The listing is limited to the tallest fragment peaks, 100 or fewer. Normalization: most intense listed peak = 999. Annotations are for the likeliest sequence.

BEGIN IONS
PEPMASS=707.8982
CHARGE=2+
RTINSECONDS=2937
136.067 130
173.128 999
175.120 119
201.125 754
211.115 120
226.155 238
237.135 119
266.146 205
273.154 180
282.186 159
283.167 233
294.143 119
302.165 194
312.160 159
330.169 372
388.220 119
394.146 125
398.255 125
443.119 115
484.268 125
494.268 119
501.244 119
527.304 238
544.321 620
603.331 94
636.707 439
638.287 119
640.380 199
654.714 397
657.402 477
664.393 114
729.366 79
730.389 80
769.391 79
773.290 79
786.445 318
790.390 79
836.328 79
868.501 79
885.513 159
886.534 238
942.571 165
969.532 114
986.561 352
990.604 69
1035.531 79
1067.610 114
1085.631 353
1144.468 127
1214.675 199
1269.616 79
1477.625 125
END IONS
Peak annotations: 175.120 (y1), 544.321 (y5), 657.402 (y6), 786.445 (y7), 885.513 (y8), 986.561 (y9), 1085.631 (y10), 1214.675 (y11), 664.393 (y12++), 201.125 (b2), 330.169 (b3), 527.304 (y5-NH3), 640.380 (y6-NH3), 868.501 (y8-NH3), 969.532 (y9-NH3), 1067.610 (y10-H2O), 312.160 (b3-H2O), 173.128 (a2), 302.165 (a3), 226.155 (int. PK), 273.154 (int. KGS)
Possible sequences: {"SIEVTVEIPKGSR": "99%"}
Modifications: none
Chemical formula: C61H107N17O21
Calculated monoisotopic mass: 1413.7827 Da
Explained intensity: 59%
Cleavages seen: 9 of 12
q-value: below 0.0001
Protein match: Inorganic pyrophosphatase (ppa, Q8NM79)
Protein positions: 2-14

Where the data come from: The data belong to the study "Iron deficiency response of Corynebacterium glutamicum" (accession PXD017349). The sample under study is from Corynebacterium glutamicum ATCC 13032. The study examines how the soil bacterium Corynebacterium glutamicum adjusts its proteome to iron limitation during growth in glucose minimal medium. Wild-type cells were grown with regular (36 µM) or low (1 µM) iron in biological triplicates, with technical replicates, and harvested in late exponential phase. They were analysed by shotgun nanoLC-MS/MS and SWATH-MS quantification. The sample: strain: ATCC 13032; genotype: wild type; material: cells; medium: glucose minimal medium; time: late exponential phase; treatment: regular iron; dose: 36 µM iron. Protein digestion was performed with trypsin. Source instrument: TripleTOF 6600.